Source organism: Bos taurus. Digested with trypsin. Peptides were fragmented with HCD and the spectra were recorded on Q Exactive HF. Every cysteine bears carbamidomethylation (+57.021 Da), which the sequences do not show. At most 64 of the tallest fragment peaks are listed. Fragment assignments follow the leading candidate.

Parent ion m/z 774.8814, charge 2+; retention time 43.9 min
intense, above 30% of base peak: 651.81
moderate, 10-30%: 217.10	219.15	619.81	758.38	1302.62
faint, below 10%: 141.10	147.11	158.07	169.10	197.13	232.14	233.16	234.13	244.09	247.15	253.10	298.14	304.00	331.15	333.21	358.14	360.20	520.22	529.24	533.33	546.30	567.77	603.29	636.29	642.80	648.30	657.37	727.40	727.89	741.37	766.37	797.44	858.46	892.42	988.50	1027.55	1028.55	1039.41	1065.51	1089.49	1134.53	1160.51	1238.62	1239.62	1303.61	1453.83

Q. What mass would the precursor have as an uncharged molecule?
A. The neutral mass is 1547.748 Da, from (m/z − 1.00728) × 2.

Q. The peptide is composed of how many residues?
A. The peptide is 14 residues long.

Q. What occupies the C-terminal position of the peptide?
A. Lysine, written K.

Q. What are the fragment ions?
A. y1 +K at 147.11, y3 +SV at 333.21, y5 +TV at 533.33, y8 +GMH at 858.46, y10 +EM[Oxidation] at 1134.53, y10(2+) at 567.77, y11(2+) +A at 603.29, y12 +P at 1302.62, y12(2+) at 651.81, b2 +FV at 247.15, y12-CH4SO at 1238.62, y12-CH4SO(2+) at 619.81, y12-H2O(2+) at 642.80, a2 at 219.15, prec-NH3(2+) at 766.37, int(PA-CO) at 141.10, int(PA) at 169.10, int(VP) at 197.13, y12-CH4SO M+1 at 1239.62

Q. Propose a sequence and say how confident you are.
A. FVPAEM[Oxidation]GMHTVSVK, probability 98%

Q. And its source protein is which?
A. Filamin A (FLNA, F1N169), residues 2202 to 2215 (shared; other genes: 2).

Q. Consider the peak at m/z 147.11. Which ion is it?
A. For m/z 147.11, the assignment is y1: the last residue (K), charge 1+.